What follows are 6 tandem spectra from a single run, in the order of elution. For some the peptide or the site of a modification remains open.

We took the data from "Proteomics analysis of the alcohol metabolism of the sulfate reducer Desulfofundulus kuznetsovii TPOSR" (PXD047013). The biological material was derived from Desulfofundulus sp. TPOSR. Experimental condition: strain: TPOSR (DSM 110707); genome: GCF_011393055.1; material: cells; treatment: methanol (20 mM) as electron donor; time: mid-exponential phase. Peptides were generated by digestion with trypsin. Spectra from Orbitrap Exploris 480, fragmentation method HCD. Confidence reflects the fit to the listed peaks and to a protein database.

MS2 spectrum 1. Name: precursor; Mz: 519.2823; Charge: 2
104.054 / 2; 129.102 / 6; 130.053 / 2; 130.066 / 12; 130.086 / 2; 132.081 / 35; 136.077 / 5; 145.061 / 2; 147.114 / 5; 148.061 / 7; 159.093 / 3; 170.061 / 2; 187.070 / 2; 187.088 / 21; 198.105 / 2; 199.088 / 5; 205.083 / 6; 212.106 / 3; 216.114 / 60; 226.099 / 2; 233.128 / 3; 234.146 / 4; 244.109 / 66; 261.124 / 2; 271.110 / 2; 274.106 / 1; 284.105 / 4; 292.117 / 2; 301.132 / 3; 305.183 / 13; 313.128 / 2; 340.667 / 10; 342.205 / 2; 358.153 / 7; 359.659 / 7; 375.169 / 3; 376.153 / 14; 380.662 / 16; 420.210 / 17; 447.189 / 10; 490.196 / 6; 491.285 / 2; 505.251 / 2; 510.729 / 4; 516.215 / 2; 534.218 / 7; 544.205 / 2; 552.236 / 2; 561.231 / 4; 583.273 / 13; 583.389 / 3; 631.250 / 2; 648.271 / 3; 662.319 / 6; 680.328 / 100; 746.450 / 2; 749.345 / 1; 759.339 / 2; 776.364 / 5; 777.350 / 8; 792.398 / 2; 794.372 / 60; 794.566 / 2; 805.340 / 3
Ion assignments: no ion series assigned
Putative peptide: unknown

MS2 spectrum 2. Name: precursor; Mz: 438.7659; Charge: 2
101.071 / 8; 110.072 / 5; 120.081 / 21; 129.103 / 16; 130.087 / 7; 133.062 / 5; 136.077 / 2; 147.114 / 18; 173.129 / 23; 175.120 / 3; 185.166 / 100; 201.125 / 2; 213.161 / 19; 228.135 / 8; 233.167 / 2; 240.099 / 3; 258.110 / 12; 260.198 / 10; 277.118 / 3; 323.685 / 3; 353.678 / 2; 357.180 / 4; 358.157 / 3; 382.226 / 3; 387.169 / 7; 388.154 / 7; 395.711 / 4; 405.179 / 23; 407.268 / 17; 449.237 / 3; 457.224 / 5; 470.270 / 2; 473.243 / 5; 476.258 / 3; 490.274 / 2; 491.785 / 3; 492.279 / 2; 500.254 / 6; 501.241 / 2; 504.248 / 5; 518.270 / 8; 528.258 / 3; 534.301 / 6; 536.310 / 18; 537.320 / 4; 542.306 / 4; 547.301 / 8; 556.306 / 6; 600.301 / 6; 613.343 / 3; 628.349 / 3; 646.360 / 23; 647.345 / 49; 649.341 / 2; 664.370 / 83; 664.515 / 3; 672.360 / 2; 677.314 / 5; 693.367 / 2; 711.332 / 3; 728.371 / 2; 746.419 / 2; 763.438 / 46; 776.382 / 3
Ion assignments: 185.166 is a2, 664.370 is y5, 647.345 is y5-NH3, 763.438 is y6, 405.179 is internal-QEF, 646.360 is y5-H2O, 120.081 is F immonium, 213.161 is b2, 147.114 is y1, 536.310 is y4, 407.268 is y3, 129.103 is y1-H2O, 258.110 is internal-QE, 260.198 is y2, 101.071 is Q immonium, 228.135 is internal-VQ, 387.169 is internal-QEF-H2O, 130.087 is y1-NH3, 600.301 is b5-NH3, 504.248 is internal-VQEF, 357.180 is internal-VQE, 323.685 is y5-H2O²⁺, 240.099 is internal-QE-H2O, 277.118 is internal-EF, 382.226 is y6²⁺, 746.419 is y6-NH3
Putative peptide: LVQEFIK
Certainty: near certain, 99%
Chemical formula: C42H69N9O11
Mass error: +6.4 ppm
Intensity explained: 76%
Backbone bonds with an ion: 6 of 6
Protein: ATP synthase subunit b (atpF, A0A1M6HP03)
Position in protein: 151-157
Specificity: one end was not made by the enzyme

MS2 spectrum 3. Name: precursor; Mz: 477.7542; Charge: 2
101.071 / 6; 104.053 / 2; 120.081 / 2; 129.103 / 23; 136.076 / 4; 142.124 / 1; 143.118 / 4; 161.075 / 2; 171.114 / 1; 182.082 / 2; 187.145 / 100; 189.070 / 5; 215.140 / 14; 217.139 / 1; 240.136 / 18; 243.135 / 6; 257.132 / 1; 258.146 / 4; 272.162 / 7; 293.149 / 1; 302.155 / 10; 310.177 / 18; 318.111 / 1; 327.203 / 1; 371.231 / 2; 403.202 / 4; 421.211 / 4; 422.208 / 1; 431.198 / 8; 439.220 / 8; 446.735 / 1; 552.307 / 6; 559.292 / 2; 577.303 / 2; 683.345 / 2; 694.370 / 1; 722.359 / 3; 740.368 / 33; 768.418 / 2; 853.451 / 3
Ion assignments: 187.145 is a2, 740.368 is y6, 240.136 is internal-EK-H2O, 310.177 is y2, 215.140 is b2, 302.155 is internal-LGM, 431.198 is internal-GMIE, 439.220 is y3, 272.162 is b3, 552.307 is y4, 243.135 is internal-IE, 189.070 is internal-GM, 143.118 is internal-LG-CO, 258.146 is internal-EK, 403.202 is b4, 421.211 is y3-H2O, 136.076 is Y immonium, 853.451 is y7, 722.359 is y6-H2O, 683.345 is y5, 182.082 is y1, 371.231 is internal-IEK, 104.053 is M immonium, 161.075 is internal-GM-CO, 293.149 is y2-NH3, 171.114 is internal-LG
Putative peptide: TLGMIEKY
Certainty: near certain, 99%
Chemical formula: C43H71N9O13S
Mass error: +4.9 ppm
Intensity explained: 85%
Backbone bonds with an ion: 7 of 7
Specificity: one end was not made by the enzyme

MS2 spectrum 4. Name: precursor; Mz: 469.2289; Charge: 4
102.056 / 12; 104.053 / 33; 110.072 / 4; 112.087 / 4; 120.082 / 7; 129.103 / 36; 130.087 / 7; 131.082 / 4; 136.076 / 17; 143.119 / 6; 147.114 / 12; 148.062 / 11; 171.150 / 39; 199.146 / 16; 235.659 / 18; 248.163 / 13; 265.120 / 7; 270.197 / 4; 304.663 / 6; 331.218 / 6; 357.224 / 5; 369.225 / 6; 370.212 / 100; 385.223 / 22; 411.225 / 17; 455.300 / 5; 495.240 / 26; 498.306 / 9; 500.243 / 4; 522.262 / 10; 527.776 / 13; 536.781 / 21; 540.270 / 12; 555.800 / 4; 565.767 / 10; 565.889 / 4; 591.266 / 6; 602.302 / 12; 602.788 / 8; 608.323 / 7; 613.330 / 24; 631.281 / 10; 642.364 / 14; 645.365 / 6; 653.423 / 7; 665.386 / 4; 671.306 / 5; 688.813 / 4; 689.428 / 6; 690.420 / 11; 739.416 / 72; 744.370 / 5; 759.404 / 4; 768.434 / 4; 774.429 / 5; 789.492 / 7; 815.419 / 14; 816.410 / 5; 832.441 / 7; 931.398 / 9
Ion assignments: no ion series assigned
Putative peptide: no confident match

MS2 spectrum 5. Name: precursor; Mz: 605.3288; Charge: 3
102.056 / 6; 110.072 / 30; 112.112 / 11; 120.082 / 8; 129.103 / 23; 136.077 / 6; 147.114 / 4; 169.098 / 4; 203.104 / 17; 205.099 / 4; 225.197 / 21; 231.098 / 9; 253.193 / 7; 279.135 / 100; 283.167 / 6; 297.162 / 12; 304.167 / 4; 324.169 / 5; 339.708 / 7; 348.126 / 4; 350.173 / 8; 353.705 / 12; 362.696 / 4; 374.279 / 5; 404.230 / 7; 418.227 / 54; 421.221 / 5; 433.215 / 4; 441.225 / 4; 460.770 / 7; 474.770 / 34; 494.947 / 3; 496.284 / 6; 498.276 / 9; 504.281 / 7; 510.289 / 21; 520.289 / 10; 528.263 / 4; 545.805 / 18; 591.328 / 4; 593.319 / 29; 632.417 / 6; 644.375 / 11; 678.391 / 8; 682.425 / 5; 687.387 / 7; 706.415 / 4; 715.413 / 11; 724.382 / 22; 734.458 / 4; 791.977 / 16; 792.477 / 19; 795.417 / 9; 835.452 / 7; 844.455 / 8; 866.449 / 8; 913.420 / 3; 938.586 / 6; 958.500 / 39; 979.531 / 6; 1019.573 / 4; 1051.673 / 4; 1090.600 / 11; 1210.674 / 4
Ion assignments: 418.227 is b7²⁺, 474.770 is b8²⁺, 110.072 is H immonium, 593.319 is b5, 724.382 is y6, 510.289 is b9²⁺, 545.805 is b10²⁺, 297.162 is b5²⁺, 353.705 is b6²⁺, 1090.600 is b10, 520.289 is internal-PVSHV, 795.417 is y7, 678.391 is b13-H2O²⁺, 866.449 is y8, 687.387 is b13²⁺, 835.452 is b7, 102.056 is a1, 979.531 is y9, 421.221 is internal-PVSH, 324.169 is internal-VSH, 706.415 is b6, 362.696 is y6²⁺, 1019.573 is b9, 205.099 is y1, 528.263 is y4, 304.167 is y2, 441.225 is y3, 169.098 is internal-AP
Putative peptide: ERLGHIELAAPVSHVW
Certainty: near certain, 99%
Chemical formula: C83H128N24O22
Mass error: +0.6 ppm
Intensity explained: 45%
Backbone bonds with an ion: 10 of 15
Protein: DNA-directed RNA polymerase subunit beta' (rpoC, A0A1M6LZ86)
Position in protein: 90-105
Specificity: one end was not made by the enzyme

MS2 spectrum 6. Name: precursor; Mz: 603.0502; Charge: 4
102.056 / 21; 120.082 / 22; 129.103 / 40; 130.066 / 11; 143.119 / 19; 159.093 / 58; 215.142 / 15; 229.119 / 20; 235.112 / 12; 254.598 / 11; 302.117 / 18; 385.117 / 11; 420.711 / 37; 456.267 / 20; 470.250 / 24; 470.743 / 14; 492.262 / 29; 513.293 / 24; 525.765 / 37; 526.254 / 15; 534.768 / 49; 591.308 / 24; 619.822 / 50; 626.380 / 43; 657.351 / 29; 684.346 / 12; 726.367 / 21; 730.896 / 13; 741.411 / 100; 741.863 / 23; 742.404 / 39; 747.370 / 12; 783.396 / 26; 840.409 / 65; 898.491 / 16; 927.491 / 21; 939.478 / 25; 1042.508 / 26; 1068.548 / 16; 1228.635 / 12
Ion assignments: 741.411 is b6, 840.409 is y8, 159.093 is W immonium, 619.822 is y12²⁺, 534.768 is y10²⁺, 626.380 is b5, 525.765 is y10-H2O²⁺, 420.711 is y8²⁺, 492.262 is y4, 783.396 is y7, 1042.508 is b8, 939.478 is y9, 513.293 is b4, 591.308 is y11²⁺, 470.250 is y9²⁺, 741.863 is y14²⁺, 102.056 is E immonium, 726.367 is y6, 927.491 is b7, 456.267 is b3, 229.119 is internal-LD, 302.117 is internal-DW, 1068.548 is y10, 526.254 is y10-NH3²⁺, 684.346 is y13²⁺
Putative peptide: RWLGLDWDEGIEVGGPHGPYR
Certainty: near certain, 99%
Chemical formula: C110H157N31O31
Mass error: +2.3 ppm
Intensity explained: 75%
Backbone bonds with an ion: 14 of 20
Protein: Glutamate--tRNA ligase (gltX, A0A1M6G3F8)
Position in protein: 63-83
Specificity: one end was not made by the enzyme